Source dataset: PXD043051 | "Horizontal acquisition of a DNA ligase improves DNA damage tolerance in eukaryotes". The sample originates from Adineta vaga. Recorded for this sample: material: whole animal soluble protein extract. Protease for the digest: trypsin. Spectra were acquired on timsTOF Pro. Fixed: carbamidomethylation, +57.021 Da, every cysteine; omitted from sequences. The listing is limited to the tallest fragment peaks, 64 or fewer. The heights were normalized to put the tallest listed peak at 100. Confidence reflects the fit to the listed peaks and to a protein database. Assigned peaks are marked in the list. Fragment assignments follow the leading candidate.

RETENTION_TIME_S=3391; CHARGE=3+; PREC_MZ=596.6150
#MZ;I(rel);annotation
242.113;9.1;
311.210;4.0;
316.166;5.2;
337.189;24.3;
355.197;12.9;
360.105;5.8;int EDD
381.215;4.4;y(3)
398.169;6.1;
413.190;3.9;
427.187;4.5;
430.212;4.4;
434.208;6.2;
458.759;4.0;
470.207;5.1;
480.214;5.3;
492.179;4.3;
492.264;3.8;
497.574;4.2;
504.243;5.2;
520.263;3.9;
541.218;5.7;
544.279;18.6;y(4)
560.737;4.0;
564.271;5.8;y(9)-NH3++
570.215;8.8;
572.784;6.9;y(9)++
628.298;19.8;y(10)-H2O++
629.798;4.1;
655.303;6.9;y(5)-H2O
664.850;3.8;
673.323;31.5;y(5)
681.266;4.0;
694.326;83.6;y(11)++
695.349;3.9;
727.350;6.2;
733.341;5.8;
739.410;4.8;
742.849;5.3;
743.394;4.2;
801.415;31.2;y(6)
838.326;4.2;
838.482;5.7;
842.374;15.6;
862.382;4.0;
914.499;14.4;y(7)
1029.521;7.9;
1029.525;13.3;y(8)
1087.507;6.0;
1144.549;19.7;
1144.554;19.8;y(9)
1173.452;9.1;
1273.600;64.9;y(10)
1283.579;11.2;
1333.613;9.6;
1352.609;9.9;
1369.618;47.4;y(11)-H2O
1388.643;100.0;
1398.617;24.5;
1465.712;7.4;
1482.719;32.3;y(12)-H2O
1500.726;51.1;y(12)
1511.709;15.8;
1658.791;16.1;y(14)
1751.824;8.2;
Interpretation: EGTLNEDDLKEYFSK
Estimated confidence: low
Could also be: EGTINEDDLKEYFSK (low)
Precursor neutral mass: 1786.823 Da